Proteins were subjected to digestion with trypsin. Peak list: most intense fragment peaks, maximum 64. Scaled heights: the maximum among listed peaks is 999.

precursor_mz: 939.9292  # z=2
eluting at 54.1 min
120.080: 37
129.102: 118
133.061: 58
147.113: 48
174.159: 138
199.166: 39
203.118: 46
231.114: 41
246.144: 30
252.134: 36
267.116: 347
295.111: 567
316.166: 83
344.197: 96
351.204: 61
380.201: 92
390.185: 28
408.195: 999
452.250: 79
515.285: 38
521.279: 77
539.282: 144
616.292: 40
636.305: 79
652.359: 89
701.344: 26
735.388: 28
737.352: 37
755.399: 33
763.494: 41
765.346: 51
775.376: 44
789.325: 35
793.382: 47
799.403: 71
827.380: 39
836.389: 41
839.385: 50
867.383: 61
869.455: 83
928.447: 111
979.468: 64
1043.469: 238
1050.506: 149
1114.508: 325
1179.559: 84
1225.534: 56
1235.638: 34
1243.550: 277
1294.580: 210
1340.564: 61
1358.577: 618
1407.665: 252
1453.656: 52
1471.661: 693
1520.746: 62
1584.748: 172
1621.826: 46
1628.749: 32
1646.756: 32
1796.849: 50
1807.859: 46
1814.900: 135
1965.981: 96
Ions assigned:
147.11: y1 +K
351.20: y3 +GF
452.25: y4 +T
539.28: y5 +S
799.40: y7 +M[Oxidation]L
928.45: y8 +E
1043.47: y9 +D
1114.51: y10 +A
1243.55: y11 +E
1358.58: y12 +D
1471.66: y13 +L
1584.75: y14 +I
295.11: b2 +M[Oxidation]F
408.20: b3 +I
521.28: b4 +L
636.31: b5 +D
765.35: b6 +E
836.39: b7 +A
1340.56: b11
129.10: y1-H2O
979.47: y9-CH4SO
1050.51: y10-CH4SO
1179.56: y11-CH4SO
1225.53: y11-H2O
1294.58: y12-CH4SO
1407.67: y13-CH4SO
1453.66: y13-H2O
1520.75: y14-CH4SO
231.11: b2-CH4SO
344.20: b3-CH4SO
390.19: b3-H2O
267.12: a2
380.20: a3
737.35: a6
120.08: imm(F)
Peptide: M[Oxidation]FILDEADEM[Oxidation]LSTGFK
Match confidence: 0.99
Not ruled out: n/a
Chemical formula: C82H127N17O29S2
Error: +0.6 ppm
Share of listed intensity explained: 81%
Bond coverage: 12 of 15
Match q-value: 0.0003
Neutral mass: 1877.844 Da